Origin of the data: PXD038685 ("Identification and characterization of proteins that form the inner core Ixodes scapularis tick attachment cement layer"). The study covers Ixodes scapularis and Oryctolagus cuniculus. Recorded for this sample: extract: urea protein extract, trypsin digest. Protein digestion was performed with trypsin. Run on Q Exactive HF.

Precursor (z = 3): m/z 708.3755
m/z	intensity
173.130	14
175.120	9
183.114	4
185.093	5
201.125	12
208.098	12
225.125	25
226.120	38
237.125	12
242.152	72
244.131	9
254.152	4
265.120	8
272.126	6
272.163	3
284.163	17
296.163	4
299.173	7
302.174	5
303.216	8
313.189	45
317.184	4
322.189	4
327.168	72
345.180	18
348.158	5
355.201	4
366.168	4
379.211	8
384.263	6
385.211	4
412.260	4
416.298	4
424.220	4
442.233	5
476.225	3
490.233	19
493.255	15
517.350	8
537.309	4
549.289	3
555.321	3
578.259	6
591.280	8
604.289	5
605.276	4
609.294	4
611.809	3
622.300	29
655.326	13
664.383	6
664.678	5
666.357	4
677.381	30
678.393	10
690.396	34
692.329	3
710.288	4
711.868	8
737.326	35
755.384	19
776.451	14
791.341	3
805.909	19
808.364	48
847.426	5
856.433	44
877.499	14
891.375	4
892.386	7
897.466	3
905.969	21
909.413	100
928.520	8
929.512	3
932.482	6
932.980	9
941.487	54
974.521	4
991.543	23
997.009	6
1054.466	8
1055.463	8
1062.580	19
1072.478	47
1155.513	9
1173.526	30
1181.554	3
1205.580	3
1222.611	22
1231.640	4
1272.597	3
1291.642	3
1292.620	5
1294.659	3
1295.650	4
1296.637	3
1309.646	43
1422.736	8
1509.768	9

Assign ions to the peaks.
303.22 [y2] | 416.30 [y3] | 517.35 [y4] | 677.38 [y5] | 776.45 [y6] | 877.50 [y7] | 991.54 [y8] | 1062.58 [y9] | 1222.61 [y10] | 611.81 [y10^2] | 1309.65 [y11] | 655.33 [y11^2] | 1422.74 [y12] | 711.87 [y12^2] | 1509.77 [y13] | 755.38 [y13^2] | 805.91 [y14^2] | 856.43 [y15^2] | 905.97 [y16^2] | 941.49 [y17^2] | 242.15 [b2] | 313.19 [b3] | 412.26 [b4] | 974.52 [y8-NH3] | 1205.58 [y10-NH3] | 1291.64 [y11-H2O] | 1292.62 [y11-NH3] | 847.43 [y15-H2O^2] | 932.48 [y17-H2O^2] | 932.98 [y17-NH3^2] | 997.01 [y18-NH3^2] | 225.13 [b2-NH3] | 296.16 [b3-NH3] | 384.26 [a4] | 173.13 [int. VT-CO] | 183.11 [int. VT-H2O] | 201.13 [int. VT] | 254.15 [int. AVT-H2O] | 272.16 [int. AVT] | 284.16 [int. VTT-H2O] | 299.17 [int. QAV] | 302.17 [int. VTT]

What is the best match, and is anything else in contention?
LQAVTTSLSC(cam)ANTVC(cam)TLRK (prob. 99%)

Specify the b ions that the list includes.
b2, b3 and b4.

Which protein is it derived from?
Ricinusin, putative (IscW_ISCW023901, B7QMQ5, Ixodes scapularis), residues 63 to 81.